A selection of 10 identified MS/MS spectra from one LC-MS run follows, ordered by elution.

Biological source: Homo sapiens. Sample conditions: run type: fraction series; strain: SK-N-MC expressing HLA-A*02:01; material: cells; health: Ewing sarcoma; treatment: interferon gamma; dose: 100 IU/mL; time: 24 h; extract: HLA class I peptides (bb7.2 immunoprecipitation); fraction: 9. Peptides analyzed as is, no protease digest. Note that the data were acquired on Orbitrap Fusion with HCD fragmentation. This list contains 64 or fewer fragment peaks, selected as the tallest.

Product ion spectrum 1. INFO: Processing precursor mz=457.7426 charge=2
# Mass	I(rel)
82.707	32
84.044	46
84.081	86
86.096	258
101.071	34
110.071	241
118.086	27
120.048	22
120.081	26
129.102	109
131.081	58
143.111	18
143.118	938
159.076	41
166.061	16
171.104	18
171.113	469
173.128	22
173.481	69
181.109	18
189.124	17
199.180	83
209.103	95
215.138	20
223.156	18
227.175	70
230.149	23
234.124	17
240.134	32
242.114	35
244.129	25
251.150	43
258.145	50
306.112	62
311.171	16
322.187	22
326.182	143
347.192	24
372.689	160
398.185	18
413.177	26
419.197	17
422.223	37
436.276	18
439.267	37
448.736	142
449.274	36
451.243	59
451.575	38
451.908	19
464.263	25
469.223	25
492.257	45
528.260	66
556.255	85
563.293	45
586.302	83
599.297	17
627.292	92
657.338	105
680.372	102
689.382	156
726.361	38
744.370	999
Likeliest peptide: AVSAM(ox)LHAV, probability 99%
Modified residues: oxidation on M5
Precursor mass error: +1.6 ppm
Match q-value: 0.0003
Source protein: Coiled-coil domain-containing protein 97 (CCDC97, Q96F63)
Position in protein: 62-70
Order not fixed by the main ion series: none
Fragment assignments: y(1)+ = 118.086, y(2)+ = 189.124, y(3)+ = 326.182, y(4)+ = 439.267, y(5)+ = 586.302, y(6)+ = 657.338, y(7)+ = 744.370, y(7)++ = 372.689, y(8)++ = 422.223, b(2)+ = 171.113, b(3)+ = 258.145, b(7)+ = 726.361, y(7)-CH4SO+ = 680.372, b(3)-H2O+ = 240.134, b(4)-H2O+ = 311.171, a(2)+ = 143.118, a(3)+ = 230.149, p-H2O++ = 448.736, internal SA-CO = 131.081, internal SA = 159.076, internal HA-CO = 181.109, internal HA = 209.103, internal LH-CO = 223.156, internal LH = 251.150, internal SAM(ox) = 306.112, internal LHA = 322.187, internal M(ox)LH = 398.185, internal SAM(ox)L = 419.197, internal AM(ox)LH = 469.223, immonium L/I = 86.096, immonium H = 110.071

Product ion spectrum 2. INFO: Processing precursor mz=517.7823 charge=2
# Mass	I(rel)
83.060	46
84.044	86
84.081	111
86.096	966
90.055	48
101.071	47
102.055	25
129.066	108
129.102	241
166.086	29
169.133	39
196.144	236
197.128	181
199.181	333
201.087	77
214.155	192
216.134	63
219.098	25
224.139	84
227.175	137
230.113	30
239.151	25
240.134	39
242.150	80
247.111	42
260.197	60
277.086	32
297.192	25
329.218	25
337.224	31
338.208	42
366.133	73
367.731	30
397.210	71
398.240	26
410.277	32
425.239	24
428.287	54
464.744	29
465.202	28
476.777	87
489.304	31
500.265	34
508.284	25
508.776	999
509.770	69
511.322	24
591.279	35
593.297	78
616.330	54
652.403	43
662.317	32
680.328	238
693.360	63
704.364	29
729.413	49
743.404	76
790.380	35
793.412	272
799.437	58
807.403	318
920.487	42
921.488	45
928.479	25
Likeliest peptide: QILSKVM(ox)EA, probability 99%
Modified residues: oxidation on M7
Precursor mass error: +2.2 ppm
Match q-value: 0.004
Source protein: Small subunit processome component 20 homolog (UTP20, O75691)
Position in protein: 1948-1956
Order not fixed by the main ion series: Q1-I2
Fragment assignments: y(1)+ = 90.055, y(2)+ = 219.098, y(3)+ = 366.133, y(4)+ = 465.202, y(5)+ = 593.297, y(6)+ = 680.328, y(7)+ = 793.412, y(7)++ = 397.210, b(2)+ = 242.150, y(2)-H2O+ = 201.087, y(6)-CH4SO+ = 616.330, y(6)-H2O+ = 662.317, y(7)-CH4SO+ = 729.413, b(2)-H2O+ = 224.139, b(3)-H2O+ = 337.224, b(3)-NH3+ = 338.208, b(4)-NH3+ = 425.239, b(6)-NH3+ = 652.403, b(7)-NH3+ = 799.437, b(8)-NH3+ = 928.479, b(8)-NH3++ = 464.744, a(1)+ = 101.071, a(2)+ = 214.155, p-H2O++ = 508.776, internal SK = 216.134, internal VM(ox) = 247.111, internal M(ox)E = 277.086, internal LSK = 329.218, internal LSKV = 428.287, immonium E-H2O = 84.044, immonium K-NH3 = 84.081, immonium L/I = 86.096, immonium E = 102.055
Probably mixed in: LLNGM(ox)TQKL/2 at m/z 517.29, with b(2)+ = 227.175, y(2)+ = 260.197, b(4)+ = 398.240, y(4)+ = 489.304, y(6)+ = 693.360, y(7)+ = 807.403, y(8)+ = 920.487

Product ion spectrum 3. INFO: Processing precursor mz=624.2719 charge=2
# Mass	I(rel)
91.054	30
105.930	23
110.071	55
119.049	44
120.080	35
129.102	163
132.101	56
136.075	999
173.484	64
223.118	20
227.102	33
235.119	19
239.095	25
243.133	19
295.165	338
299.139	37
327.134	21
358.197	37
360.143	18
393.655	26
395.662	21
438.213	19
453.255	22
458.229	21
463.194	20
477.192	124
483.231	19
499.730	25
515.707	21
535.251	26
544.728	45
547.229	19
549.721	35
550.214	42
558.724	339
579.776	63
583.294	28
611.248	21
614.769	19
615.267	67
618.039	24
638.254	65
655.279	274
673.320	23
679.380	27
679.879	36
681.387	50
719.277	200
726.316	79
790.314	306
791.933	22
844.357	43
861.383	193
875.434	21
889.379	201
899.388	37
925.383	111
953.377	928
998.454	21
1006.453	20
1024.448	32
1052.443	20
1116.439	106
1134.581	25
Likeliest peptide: RM(ox)NEGDAYYL, probability 99%
Modified residues: oxidation on M2
Precursor mass error: +0.3 ppm
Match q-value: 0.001
Source protein: Probable ATP-dependent RNA helicase DDX60 (DDX60, Q8IY21)
Position in protein: 1659-1668
Order not fixed by the main ion series: R1-E4, G5-D6
Fragment assignments: y(1)+ = 132.101, y(2)+ = 295.165, y(3)+ = 458.229, b(4)+ = 547.229, b(6)+ = 719.277, b(6)++ = 360.143, b(7)+ = 790.314, b(7)++ = 395.662, b(8)+ = 953.377, b(8)++ = 477.192, b(9)+ = 1116.439, b(9)++ = 558.724, b(4)-CH4SO+ = 483.231, b(6)-CH4SO+ = 655.279, b(7)-CH4SO+ = 726.316, b(8)-CH4SO+ = 889.379, b(9)-CH4SO+ = 1052.443, b(9)-H2O++ = 549.721, b(9)-NH3++ = 550.214, a(8)+ = 925.383, p-H2O++ = 615.267, internal YY-CO = 299.139, internal YY = 327.134, immonium Y = 136.075

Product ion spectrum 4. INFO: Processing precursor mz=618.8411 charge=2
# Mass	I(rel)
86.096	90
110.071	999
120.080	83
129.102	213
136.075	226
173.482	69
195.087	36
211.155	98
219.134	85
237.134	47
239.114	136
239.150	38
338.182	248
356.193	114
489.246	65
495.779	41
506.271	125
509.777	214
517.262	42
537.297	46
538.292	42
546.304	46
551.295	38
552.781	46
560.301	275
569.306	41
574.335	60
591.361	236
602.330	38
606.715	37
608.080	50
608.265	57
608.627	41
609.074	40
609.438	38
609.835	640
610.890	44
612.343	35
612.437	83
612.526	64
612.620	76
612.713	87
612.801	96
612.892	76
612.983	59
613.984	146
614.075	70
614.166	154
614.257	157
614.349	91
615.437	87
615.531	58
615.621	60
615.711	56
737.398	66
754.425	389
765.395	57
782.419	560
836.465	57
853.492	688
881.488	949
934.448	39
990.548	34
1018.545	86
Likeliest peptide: RVYSIYVHTV, probability 99%
Modified residues: none
Precursor mass error: +1.1 ppm
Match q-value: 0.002
Source protein: Caveolin-1 (CAV1, Q03135)
Position in protein: 146-155
Order not fixed by the main ion series: R1-S4, I5-Y6
Fragment assignments: y(2)+ = 219.134, y(3)+ = 356.193, b(4)+ = 506.271, b(6)+ = 782.419, b(7)+ = 881.488, b(8)+ = 1018.545, b(8)++ = 509.777, b(9)++ = 560.301, y(3)-H2O+ = 338.182, b(2)-NH3+ = 239.150, b(4)-NH3+ = 489.246, b(5)-NH3+ = 602.330, b(6)-NH3+ = 765.395, b(9)-H2O++ = 551.295, a(6)+ = 754.425, a(7)+ = 853.492, a(8)+ = 990.548, p-H2O++ = 609.835, internal VH = 237.134, internal HT = 239.114, immonium L/I = 86.096, immonium H = 110.071, immonium Y = 136.075

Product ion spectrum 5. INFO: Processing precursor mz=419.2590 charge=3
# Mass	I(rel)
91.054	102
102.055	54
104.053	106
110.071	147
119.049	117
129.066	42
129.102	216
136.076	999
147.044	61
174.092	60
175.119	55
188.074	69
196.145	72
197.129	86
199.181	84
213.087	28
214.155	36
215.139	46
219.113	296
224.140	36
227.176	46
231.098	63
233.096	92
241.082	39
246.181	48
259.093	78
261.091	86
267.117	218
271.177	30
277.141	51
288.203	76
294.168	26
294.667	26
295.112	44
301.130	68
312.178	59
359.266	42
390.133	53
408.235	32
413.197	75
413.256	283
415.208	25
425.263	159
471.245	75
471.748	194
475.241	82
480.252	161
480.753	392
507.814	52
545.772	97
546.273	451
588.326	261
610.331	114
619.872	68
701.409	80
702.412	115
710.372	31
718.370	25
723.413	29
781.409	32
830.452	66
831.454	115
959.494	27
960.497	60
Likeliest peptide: QILEKDAVIKV, probability 90%
Modified residues: none
Precursor mass error: +0.3 ppm
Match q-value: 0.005
Source protein: Angiomotin-like protein 2 (AMOTL2, Q9Y2J4)
Position in protein: 635-645
Order not fixed by the main ion series: Q1-I2, L3-V8, K10-V11
Fragment assignments: y(2)+ = 246.181, y(3)+ = 359.266, y(9)++ = 507.814, b(2)-H2O+ = 224.140, b(6)-NH3+ = 710.372, b(7)-NH3+ = 781.409, a(2)+ = 214.155, p-H2O+++ = 413.256, immonium E = 102.055
Probably mixed in: YMEEIYHRI/3 at m/z 418.54, with y(2)+ = 288.203, b(2)+ = 295.112, y(3)+ = 425.263, y(4)+ = 588.326, y(5)+ = 701.409, y(6)+ = 830.452, y(7)+ = 959.494

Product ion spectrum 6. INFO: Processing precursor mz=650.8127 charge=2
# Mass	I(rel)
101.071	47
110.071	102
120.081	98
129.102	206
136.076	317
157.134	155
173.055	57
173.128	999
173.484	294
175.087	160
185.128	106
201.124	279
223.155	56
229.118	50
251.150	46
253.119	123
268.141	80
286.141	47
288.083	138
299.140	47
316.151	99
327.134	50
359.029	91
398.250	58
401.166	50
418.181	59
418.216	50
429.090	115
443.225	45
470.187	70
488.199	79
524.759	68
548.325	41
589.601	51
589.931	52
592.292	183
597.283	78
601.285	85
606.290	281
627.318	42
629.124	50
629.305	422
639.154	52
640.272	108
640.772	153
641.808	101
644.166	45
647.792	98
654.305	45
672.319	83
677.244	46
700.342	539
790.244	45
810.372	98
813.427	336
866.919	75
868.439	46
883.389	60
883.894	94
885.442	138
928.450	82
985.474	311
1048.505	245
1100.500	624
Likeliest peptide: SLDGDLAGRYYA, probability 99%
Modified residues: none
Precursor mass error: +1.0 ppm
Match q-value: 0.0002
Source protein: Creatine kinase B-type (CKB, P12277)
Position in protein: 164-175
Order not fixed by the main ion series: S1-L2, G8-R9
Fragment assignments: y(2)+ = 253.119, y(5)+ = 629.305, y(6)+ = 700.342, y(7)+ = 813.427, y(8)+ = 928.450, y(9)+ = 985.474, y(10)+ = 1100.500, b(2)+ = 201.124, b(3)+ = 316.151, b(5)+ = 488.199, b(6)+ = 601.285, b(7)+ = 672.319, b(9)+ = 885.442, b(9)++ = 443.225, b(10)+ = 1048.505, b(10)++ = 524.759, b(11)++ = 606.290, b(5)-H2O+ = 470.187, b(7)-H2O+ = 654.305, b(11)-H2O++ = 597.283, a(2)+ = 173.128, p-H2O++ = 641.808, internal LA-CO = 157.134, internal DG = 173.055, internal LA = 185.128, internal LD = 229.118, internal LDG = 286.141, internal DGD = 288.083, internal YY-CO = 299.140, internal YY = 327.134, internal LAGR = 398.250, internal LDGD = 401.166, immonium Y = 136.076

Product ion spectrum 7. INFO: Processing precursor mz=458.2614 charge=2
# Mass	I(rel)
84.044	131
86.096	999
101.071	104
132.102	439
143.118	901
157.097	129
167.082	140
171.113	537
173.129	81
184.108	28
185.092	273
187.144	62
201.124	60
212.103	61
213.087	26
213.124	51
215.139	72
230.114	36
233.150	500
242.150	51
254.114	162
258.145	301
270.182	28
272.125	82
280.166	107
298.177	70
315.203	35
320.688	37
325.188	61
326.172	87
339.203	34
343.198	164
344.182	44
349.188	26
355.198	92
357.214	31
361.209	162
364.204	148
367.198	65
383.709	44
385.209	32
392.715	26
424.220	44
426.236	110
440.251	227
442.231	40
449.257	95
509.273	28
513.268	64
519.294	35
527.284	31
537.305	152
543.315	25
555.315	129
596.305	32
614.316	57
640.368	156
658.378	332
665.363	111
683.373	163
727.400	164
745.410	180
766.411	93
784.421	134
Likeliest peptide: GLSPSIQTL, probability 99%
Modified residues: none
Precursor mass error: +1.0 ppm
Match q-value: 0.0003
Source protein: Serine/threonine-protein phosphatase 4 catalytic subunit (PPP4C, P60510)
Position in protein: 166-174
Order not fixed by the main ion series: G1-L2
Fragment assignments: y(1)+ = 132.102, y(2)+ = 233.150, y(3)+ = 361.209, y(6)+ = 658.378, y(7)+ = 745.410, b(2)+ = 171.113, b(3)+ = 258.145, b(4)+ = 355.198, b(5)+ = 442.231, b(6)+ = 555.315, b(7)+ = 683.373, b(8)+ = 784.421, y(2)-H2O+ = 215.139, y(3)-H2O+ = 343.198, y(3)-NH3+ = 344.182, y(5)-H2O+ = 543.315, y(6)-H2O+ = 640.368, y(7)-H2O+ = 727.400, b(5)-H2O+ = 424.220, b(6)-H2O+ = 537.305, b(7)-H2O+ = 665.363, b(8)-H2O+ = 766.411, a(2)+ = 143.118, p-H2O++ = 449.257, internal SP-CO = 157.097, internal SP-H2O = 167.082, internal LS-CO = 173.129, internal SP = 185.092, internal LS = 201.124, internal QT-H2O = 212.103, internal QT = 230.114, internal IQ = 242.150, internal SPS-H2O = 254.114, internal SPS = 272.125, internal LSP-H2O = 280.166, internal LSP = 298.177, internal LSPS = 385.209, internal PSIQ = 426.236, internal PSIQT = 527.284, immonium Q-NH3 = 84.044, immonium L/I = 86.096, immonium Q = 101.071

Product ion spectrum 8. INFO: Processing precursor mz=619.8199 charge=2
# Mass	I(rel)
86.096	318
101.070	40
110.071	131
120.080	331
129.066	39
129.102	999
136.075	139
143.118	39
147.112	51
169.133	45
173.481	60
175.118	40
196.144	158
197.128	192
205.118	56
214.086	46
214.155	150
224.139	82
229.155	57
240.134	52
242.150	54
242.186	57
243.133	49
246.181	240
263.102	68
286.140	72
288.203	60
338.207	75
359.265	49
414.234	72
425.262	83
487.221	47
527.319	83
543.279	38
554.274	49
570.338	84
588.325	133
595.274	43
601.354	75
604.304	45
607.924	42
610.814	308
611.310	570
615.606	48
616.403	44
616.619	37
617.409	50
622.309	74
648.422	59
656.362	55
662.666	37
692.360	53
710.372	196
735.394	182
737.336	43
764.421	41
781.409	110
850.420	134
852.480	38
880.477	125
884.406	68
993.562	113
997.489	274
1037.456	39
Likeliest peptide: QLFDFYHRI, probability 99%
Modified residues: none
Precursor mass error: +0.7 ppm
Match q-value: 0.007
Source protein: Galectin-related protein (LGALSL, Q3ZCW2)
Position in protein: 143-151
Order not fixed by the main ion series: Q1-L2
Fragment assignments: y(2)+ = 288.203, y(3)+ = 425.262, y(4)+ = 588.325, y(5)+ = 735.394, y(6)+ = 850.420, y(7)+ = 997.489, b(2)+ = 242.150, b(8)++ = 554.274, b(2)-H2O+ = 224.139, b(4)-NH3+ = 487.221, a(1)+ = 101.070, a(2)+ = 214.155, p-H2O++ = 610.814, p-NH3++ = 611.310, internal FD = 263.102, immonium L/I = 86.096, immonium H = 110.071, immonium F = 120.080, immonium Y = 136.075

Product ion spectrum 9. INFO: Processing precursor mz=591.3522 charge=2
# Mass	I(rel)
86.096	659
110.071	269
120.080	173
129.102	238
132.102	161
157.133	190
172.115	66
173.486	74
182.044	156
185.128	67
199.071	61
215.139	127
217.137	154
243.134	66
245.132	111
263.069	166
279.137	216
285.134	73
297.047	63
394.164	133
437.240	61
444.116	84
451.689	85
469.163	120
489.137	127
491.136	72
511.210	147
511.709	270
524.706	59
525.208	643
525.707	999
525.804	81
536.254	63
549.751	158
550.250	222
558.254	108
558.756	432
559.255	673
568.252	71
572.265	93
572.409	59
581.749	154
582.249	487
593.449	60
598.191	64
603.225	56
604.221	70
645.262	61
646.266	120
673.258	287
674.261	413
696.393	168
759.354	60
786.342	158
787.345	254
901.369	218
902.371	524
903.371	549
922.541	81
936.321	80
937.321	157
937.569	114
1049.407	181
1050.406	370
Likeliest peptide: MLLKPPLEQL, probability 90%
Modified residues: none
Precursor mass error: +0.7 ppm
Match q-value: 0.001
Source protein: EKC/KEOPS complex subunit TP53RK (TP53RK, Q96S44)
Position in protein: 168-177
Order not fixed by the main ion series: M1-L2, L3-K4, P5-E8
Fragment assignments: y(1)+ = 132.102, y(6)+ = 696.393, y(8)+ = 937.569, b(2)+ = 245.132, b(8)+ = 922.541, b(9)++ = 525.804, y(2)-NH3+ = 243.134, a(2)+ = 217.137, immonium L/I = 86.096

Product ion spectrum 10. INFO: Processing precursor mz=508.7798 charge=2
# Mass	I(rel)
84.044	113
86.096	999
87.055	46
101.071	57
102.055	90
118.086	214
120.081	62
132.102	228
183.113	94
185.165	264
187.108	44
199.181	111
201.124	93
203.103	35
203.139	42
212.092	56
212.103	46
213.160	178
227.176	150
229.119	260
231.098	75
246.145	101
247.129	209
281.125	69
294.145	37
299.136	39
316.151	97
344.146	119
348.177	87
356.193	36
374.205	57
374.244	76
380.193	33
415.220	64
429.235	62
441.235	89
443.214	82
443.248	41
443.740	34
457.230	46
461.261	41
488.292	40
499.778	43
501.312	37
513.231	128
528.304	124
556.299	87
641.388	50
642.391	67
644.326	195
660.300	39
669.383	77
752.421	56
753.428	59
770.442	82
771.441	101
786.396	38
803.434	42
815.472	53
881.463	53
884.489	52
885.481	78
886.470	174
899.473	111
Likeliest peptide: VLDDILTEV, probability 99%
Modified residues: none
Precursor mass error: +1.3 ppm
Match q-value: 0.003
Source protein: YTH domain-containing protein 1 (YTHDC1, Q96MU7)
Position in protein: 15-23
Order not fixed by the main ion series: V1-L2
Fragment assignments: y(1)+ = 118.086, y(2)+ = 247.129, y(3)+ = 348.177, y(4)+ = 461.261, b(2)+ = 213.160, b(4)+ = 443.214, b(5)+ = 556.299, b(6)+ = 669.383, b(8)+ = 899.473, y(2)-H2O+ = 229.119, y(4)-H2O+ = 443.248, y(7)-H2O+ = 786.396, b(7)-H2O+ = 752.421, b(8)-H2O+ = 881.463, a(2)+ = 185.165, p-H2O++ = 499.778, internal IL-CO = 199.181, internal TE-CO = 203.103, internal IL = 227.176, internal TE = 231.098, internal LDD = 344.146, internal LDDI = 457.230, immonium E-H2O = 84.044, immonium L/I = 86.096, immonium E = 102.055
Probably mixed in: VLSDIIQNL/2 at m/z 507.80, with y(1)+ = 132.102, y(2)+ = 246.145, y(3)+ = 374.205, b(4)+ = 415.220, b(5)+ = 528.304, b(6)+ = 641.388